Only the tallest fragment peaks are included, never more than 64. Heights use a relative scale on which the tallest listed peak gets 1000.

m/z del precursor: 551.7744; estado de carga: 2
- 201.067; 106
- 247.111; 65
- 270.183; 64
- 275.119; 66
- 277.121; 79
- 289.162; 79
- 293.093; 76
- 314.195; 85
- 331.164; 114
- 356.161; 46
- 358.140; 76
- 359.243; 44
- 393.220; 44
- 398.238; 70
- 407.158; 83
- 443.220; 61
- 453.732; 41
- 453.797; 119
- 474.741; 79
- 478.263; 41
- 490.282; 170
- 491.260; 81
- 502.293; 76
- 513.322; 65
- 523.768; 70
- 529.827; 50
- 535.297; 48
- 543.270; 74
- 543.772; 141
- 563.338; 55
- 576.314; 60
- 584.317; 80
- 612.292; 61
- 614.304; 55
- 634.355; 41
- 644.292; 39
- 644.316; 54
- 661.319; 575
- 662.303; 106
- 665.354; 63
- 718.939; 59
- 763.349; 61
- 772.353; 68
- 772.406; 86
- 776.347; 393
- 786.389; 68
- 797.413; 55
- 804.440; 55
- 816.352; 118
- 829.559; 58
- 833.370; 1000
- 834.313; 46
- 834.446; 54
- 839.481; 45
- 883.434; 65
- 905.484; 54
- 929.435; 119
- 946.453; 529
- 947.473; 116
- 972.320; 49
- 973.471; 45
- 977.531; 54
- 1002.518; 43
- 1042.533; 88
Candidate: GVLGDWWNR (near certain, 99%)
Elemental formula: C51H71N15O13 | Precursor mass error: -1.2 ppm | Intensity explained: 43% | Organism: Caulobacter vibrioides | Precursor neutral mass: 1101.534 Da | Peptide ends: one end was not made by the enzyme
Interpreted peaks: 833.370 (y6) | 661.319 (y4) | 946.453 (y7) | 776.347 (y5) | 929.435 (y7-NH3) | 331.164 (y4^2) | 289.162 (y2) | 270.183 (b3) | 644.292 (y4-NH3)

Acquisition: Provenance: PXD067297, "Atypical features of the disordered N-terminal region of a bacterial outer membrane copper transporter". The sample was obtained from Caulobacter vibrioides NA1000. The sample: strain: NA1000; medium: PYE. Proteins were cut into peptides with trypsin. The spectra were recorded on timsTOF Pro.